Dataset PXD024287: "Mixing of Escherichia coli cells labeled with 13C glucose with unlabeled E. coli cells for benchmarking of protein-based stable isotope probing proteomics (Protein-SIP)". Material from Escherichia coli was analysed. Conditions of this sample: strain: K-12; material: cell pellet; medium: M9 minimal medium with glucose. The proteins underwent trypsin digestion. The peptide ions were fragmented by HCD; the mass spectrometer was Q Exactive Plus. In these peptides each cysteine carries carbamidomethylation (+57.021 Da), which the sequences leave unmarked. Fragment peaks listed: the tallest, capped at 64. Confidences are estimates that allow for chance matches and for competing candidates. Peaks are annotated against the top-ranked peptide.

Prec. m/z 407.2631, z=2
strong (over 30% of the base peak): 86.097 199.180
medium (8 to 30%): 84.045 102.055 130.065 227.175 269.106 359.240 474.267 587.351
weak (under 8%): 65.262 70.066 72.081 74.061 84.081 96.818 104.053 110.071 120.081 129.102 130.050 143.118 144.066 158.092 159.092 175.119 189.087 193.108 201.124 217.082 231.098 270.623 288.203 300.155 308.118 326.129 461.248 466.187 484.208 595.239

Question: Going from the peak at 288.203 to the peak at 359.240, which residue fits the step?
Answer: The interval measures 71.037 and matches alanine (A), residue mass 71.037.

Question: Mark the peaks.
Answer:
- y1, 175.12
- y2, 288.20
- y3, 359.24
- y4, 474.27
- y5, 587.35
- b2, 227.18
- y1-NH3, 158.09
- a2, 199.18
- LDA internal, 300.16
- Imm-L/I, 86.10

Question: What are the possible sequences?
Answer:
1. LLLDALR [99%]

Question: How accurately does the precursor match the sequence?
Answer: The theoretical m/z is 407.2633, which gives an error of -0.4 ppm.

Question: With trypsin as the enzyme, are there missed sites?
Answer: Zero.